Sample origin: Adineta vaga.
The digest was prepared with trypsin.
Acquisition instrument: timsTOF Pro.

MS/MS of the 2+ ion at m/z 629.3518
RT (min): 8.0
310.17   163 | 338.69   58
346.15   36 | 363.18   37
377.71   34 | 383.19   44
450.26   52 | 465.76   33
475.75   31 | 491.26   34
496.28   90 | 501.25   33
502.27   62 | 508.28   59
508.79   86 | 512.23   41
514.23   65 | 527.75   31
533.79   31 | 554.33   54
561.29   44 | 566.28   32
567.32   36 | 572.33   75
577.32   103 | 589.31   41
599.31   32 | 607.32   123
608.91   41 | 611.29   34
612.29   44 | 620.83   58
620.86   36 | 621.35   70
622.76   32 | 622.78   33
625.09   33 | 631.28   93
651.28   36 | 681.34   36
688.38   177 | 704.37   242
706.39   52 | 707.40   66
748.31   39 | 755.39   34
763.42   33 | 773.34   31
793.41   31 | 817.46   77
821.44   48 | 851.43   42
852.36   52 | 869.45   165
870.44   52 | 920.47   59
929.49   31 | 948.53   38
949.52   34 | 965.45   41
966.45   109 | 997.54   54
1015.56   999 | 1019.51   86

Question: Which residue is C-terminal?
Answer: K, that is, lysine.

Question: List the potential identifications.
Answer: NKPTLHASVYK
Confidence in the match: 0.99

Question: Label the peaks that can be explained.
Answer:
* 310.17 = y2
* 465.76 = b9-H2O^2
* 496.28 = y4
* 508.28 = y9^2
* 554.33 = b5
* 567.32 = y5
* 572.33 = y10^2
* 607.32 = int(PTLHAS)
* 620.83 = p-NH3^2
* 704.37 = y6
* 817.46 = y7
* 948.53 = b9
* 997.54 = y9-H2O
* 1015.56 = y9

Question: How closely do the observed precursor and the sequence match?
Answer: Error +1.1 ppm vs. calculated m/z 629.3511.

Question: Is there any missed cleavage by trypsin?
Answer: Missed cleavages: none.

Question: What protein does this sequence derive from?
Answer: SPRY domain-containing protein (EDS130_LOCUS40075, A0A815Q9W7, Adineta ricciae), residues 123 to 133 (not unique: other genes encoding it, 1).

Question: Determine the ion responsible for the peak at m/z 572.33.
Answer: m/z 572.33 represents y10^2, namely the last 10 residues (KPTLHASVYK), charge 2+.